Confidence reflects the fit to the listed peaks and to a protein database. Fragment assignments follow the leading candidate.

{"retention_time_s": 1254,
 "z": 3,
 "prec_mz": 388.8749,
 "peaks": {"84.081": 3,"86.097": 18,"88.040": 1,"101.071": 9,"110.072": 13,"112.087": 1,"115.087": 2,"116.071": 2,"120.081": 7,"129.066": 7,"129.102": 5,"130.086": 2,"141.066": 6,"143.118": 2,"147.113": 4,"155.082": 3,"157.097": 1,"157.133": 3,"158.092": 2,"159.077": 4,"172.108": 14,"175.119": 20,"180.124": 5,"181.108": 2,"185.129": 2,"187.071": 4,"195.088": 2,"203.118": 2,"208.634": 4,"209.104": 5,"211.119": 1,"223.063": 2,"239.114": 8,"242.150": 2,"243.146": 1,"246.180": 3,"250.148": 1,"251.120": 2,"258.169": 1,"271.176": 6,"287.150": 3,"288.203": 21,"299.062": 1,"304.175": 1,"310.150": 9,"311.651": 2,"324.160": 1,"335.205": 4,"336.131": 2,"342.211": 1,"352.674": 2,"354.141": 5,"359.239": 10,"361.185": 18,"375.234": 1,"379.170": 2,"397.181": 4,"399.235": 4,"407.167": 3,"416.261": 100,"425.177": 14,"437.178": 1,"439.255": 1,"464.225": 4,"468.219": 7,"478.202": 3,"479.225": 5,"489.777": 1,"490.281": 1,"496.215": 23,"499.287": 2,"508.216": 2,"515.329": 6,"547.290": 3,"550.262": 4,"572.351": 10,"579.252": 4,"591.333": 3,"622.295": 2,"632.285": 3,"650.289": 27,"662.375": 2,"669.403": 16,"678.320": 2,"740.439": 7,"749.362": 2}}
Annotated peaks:
* 175.119 = y1 +R
* 288.203 = y2 +I
* 359.239 = y3 +A
* 180.124 = y3++
* 416.261 = y4 +G
* 208.634 = y4++
* 515.329 = y5 +V
* 258.169 = y5++
* 572.351 = y6 +G
* 669.403 = y7 +P
* 335.205 = y7++
* 740.439 = y8 +A
* 439.255 = y9++ +H
* 489.777 = y10++ +T
* 547.290 = y11++ +D
* 187.071 = b2 +AD
* 425.177 = b4 +TH
* 496.215 = b5 +A
* 650.289 = b7 +PG
* 749.362 = b8 +V
* 158.092 = y1-NH3
* 271.176 = y2-NH3
* 342.211 = y3-NH3
* 399.235 = y4-NH3
* 407.167 = b4-H2O
* 478.202 = b5-H2O
* 159.077 = a2
* 397.181 = a4
* 468.219 = a5
* 622.295 = a7
* 101.071 = GA-CO internal
* 129.066 = GA internal
* 129.102 = GV-CO internal
* 155.082 = PG internal
* 157.097 = GV internal
* 157.133 = AI-CO internal
* 181.108 = HA-CO internal
* 185.129 = AI internal
* 209.104 = HA internal
* 211.119 = TH-CO internal
* 239.114 = TH internal
* 242.150 = GAI internal
* 310.150 = THA internal
* 336.131 = DTH-H2O internal
* 354.141 = DTH internal
* 86.097 = immonium L/I
* 88.040 = immonium D
* 110.072 = immonium H
* 112.087 = immonium R-NH3
* 490.281 = y10++ 13C
Putative peptide: ADTHAPGVGAIR
Estimated confidence: near certain
Modified residues: none; Elemental formula: C49H81N17O16; Monoisotopic mass: 1163.6047 Da; Mass error: -1.6 ppm; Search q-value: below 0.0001; Precursor neutral mass: 1163.603 Da

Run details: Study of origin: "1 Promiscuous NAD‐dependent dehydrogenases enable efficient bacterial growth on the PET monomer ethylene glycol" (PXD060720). The sample is from Paracoccus denitrificans SD1. The sample: material: cells. The proteins had been digested by trypsin. Data were collected with HCD fragmentation on Orbitrap Exploris 480.